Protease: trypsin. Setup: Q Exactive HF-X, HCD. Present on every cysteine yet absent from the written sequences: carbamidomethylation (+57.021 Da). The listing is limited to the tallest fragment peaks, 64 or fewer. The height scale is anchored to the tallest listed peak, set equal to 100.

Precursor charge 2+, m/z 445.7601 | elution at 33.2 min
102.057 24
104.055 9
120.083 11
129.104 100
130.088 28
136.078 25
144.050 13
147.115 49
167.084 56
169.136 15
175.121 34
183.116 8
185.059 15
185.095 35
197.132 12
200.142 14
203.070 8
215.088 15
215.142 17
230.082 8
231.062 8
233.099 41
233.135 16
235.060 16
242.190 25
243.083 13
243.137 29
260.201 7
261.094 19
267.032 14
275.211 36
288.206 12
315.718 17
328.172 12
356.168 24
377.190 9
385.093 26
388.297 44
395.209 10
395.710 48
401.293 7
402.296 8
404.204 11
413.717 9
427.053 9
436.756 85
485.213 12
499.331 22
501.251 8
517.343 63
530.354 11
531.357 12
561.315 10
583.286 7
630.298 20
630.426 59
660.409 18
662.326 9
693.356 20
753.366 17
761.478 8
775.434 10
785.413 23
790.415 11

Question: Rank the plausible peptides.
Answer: EMIELKK, very high

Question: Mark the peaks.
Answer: 102.057 is a1, 104.055 is imm. M, 129.104 is y1-H2O, 130.088 is y1-NH3, 147.115 is y1, 233.099 is a2, 243.083 is b2-H2O, 261.094 is b2, 275.211 is y2, 315.718 is y5++, 356.168 is b3-H2O, 388.297 is y3, 436.756 is precursor-H2O++, 485.213 is b4-H2O, 499.331 is y4-H2O, 517.343 is y4, 630.426 is y5

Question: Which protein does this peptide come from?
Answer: PTS glucitol/sorbitol transporter subunit IIA (RAK27_01410, A0AAW9K1V9, Carnobacterium maltaromaticum), residues 46 to 52.

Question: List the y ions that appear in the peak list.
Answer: y1, y2, y3, y4 and y5.